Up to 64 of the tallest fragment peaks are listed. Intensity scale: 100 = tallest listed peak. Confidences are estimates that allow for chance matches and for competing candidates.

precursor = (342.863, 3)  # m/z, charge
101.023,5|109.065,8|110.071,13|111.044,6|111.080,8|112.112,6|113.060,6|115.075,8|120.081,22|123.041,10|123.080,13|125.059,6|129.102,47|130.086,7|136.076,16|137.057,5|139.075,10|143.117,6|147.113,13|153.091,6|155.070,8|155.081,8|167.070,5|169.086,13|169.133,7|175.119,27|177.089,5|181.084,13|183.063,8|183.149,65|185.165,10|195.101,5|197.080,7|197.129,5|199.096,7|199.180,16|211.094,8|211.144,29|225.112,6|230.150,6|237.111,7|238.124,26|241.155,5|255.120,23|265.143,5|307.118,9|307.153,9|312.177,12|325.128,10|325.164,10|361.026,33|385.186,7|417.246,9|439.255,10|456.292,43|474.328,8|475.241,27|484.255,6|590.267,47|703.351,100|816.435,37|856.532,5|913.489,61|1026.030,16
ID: IPIIDYHR
How sure: almost certain
Molecular formula: C48H75N13O12 | Monoisotopic mass: 1025.5658 Da | Cleavages seen: 7 of 7 | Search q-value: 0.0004 | Observed mass: 1025.567 Da | Order not shown by the fragments: none
Fragment ions: 110.07 is imm. H, 136.08 is imm. Y, 175.12 is y1, 183.15 is a2, 211.14 is b2, 238.12 is y3^2+, 312.18 is y2, 439.26 is internal PIID, 475.24 is y3, 590.27 is y4, 703.35 is y5, 816.44 is y6, 913.49 is y7

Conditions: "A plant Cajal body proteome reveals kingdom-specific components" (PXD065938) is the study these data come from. The sample under study is from Nicotiana benthamiana. Experimental condition: material: leaf nuclear fractions and isolated Cajal bodies; extract: fluorescence-activated sorted nuclei and particles, crosslink reversed; method: label-free, Orbitrap Exploris 480, top20 HCD; pooled peak list. The protease here was trypsin. Peaks come from MaxQuant's processed lists, in which most multiply charged fragments are given as 1+.